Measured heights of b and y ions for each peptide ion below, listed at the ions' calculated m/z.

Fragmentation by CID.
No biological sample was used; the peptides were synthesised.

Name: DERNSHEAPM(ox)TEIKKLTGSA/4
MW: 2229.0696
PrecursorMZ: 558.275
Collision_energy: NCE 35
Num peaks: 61
177.087 51 y2
201.093 293 b3^2
234.108 41 y3
235.482 58 y7^3
245.077 106 b2
247.109 23 b6^3
258.114 62 b4^2
273.176 21 y8^3
290.123 30 b7^3
316.190 43 y9^3
335.156 45 y4
346.153 81 b9^3
349.873 26 y10^3
352.719 99 y7^2
370.160 580 b6^2
395.165 89 b10^3
401.178 151 b3
409.261 537 y8^2
428.847 117 b11^3
431.236 161 y12^3
434.681 745 b7^2
448.240 131 y5
470.199 887 b8^2
471.861 189 b12^3
515.221 430 b4
518.726 221 b9^2
524.306 301 y10^2
552.255 37 b14^3
572.626 65 y16^3
576.335 220 y6
592.243 413 b10^2
594.953 82 b15^3
602.253 318 b5
632.648 224 b16^3
642.767 286 b11^2
646.350 878 y12^2
662.674 239 y18^3
666.330 331 b17^3
681.869 912 y13^2
685.337 248 b18^3
704.430 380 y7
705.688 273 y19^3
707.289 633 b12^2
714.348 999 b19^3
739.312 193 b6
746.390 783 y14^2
763.831 130 b13^2
817.514 211 y8
827.878 58 b14^2
858.435 50 y16^2
868.354 111 b7
915.457 36 y17^2
939.391 316 b8
946.557 46 y9
948.468 22 b16^2
1027.502 19 b18^2
1036.444 12 b9
1047.604 42 y10
1183.480 3 b10
1194.640 6 y11
1291.693 6 y12

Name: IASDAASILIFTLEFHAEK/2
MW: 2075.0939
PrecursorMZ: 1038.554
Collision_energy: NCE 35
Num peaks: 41
347.193 35 y3
387.187 3 b4
458.225 57 b5
484.251 142 y4
529.262 51 b6
561.285 25 y9^2
616.294 54 b7
631.320 161 y5
674.369 45 y11^2
729.378 236 b8
760.362 274 y6
774.427 61 y13^2
842.462 199 b9
845.464 199 y15^2
865.462 99 b16^2
873.446 346 y7
900.980 33 b17^2
902.978 244 y16^2
946.494 176 y17^2
955.546 141 b10
965.501 271 b18^2
974.494 744 y8
982.012 119 y18^2
1102.614 101 b11
1121.563 884 y9
1203.662 90 b12
1234.647 698 y10
1316.746 79 b13
1347.731 999 y11
1445.789 33 b14
1460.815 286 y12
1547.847 274 y13
1592.857 16 b15
1618.884 98 y14
1689.921 11 y15
1729.916 115 b16
1800.953 63 b17
1804.948 22 y16
1891.980 3 y17
1929.996 77 b18
1963.017 4 y18

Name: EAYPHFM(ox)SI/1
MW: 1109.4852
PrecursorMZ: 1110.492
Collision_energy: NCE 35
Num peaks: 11
364.150 3 b3
366.169 4 y3
513.238 50 y4
598.262 79 b5
650.297 105 y5
745.330 245 b6
747.349 999 y6
892.366 165 b7
910.413 186 y7
979.398 130 b8
981.450 41 y8